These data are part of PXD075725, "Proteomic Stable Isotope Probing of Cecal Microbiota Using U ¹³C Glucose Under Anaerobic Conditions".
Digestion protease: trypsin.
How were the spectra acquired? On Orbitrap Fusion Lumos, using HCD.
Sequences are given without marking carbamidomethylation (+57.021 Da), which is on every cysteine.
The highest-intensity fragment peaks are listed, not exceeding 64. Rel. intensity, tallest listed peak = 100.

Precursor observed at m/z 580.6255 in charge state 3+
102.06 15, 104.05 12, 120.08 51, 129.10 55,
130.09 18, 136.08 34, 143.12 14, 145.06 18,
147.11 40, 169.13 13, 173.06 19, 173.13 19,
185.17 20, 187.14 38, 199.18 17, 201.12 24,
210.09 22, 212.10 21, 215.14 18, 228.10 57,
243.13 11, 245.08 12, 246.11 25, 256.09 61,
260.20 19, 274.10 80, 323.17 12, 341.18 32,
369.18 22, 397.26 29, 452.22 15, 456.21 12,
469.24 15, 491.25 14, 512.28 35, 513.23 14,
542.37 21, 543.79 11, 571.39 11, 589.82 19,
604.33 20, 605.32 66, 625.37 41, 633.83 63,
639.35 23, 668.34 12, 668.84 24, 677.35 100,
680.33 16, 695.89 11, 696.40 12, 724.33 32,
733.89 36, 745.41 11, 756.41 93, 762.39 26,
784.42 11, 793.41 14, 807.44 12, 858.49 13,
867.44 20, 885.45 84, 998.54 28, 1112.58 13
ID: DGTLSGPNLEMLDHLK
Certainty: 99%
Next best: none found
PTMs: none; Theoretical neutral mass: 1738.8560 Da; Intensity explained: 69%; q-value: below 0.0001
Assigned peaks:
102.06 15 [E immonium], 104.05 12 [M immonium], 120.08 51 [none], 129.10 55 [y1-H2O],
130.09 18 [y1-NH3], 136.08 34 [none], 143.12 14 [none], 145.06 18 [a2],
147.11 40 [y1], 169.13 13 [none], 173.06 19 [b2], 173.13 19 [internal LS-CO],
185.17 20 [none], 187.14 38 [internal TL-CO], 199.18 17 [none], 201.12 24 [internal LS],
210.09 22 [none], 212.10 21 [internal PN], 215.14 18 [internal TL], 228.10 57 [none],
243.13 11 [internal LE], 245.08 12 [none], 246.11 25 [a3], 256.09 61 [b3-H2O],
260.20 19 [y2], 274.10 80 [b3], 323.17 12 [none], 341.18 32 [none],
369.18 22 [b4-H2O], 397.26 29 [y3], 452.22 15 [none], 456.21 12 [b5-H2O],
469.24 15 [none], 491.25 14 [none], 512.28 35 [y4], 513.23 14 [b6-H2O],
542.37 21 [none], 543.79 11 [none], 571.39 11 [none], 589.82 19 [none],
604.33 20 [none], 605.32 66 [y10++], 625.37 41 [y5], 633.83 63 [y11++],
639.35 23 [none], 668.34 12 [y12-H2O++], 668.84 24 [y12-NH3++], 677.35 100 [y12++],
680.33 16 [none], 695.89 11 [none], 696.40 12 [none], 724.33 32 [b8-H2O],
733.89 36 [y13++], 745.41 11 [none], 756.41 93 [y6], 762.39 26 [none],
784.42 11 [y14++], 793.41 14 [none], 807.44 12 [none], 858.49 13 [none],
867.44 20 [y7-H2O], 885.45 84 [y7], 998.54 28 [y8], 1112.58 13 [y9]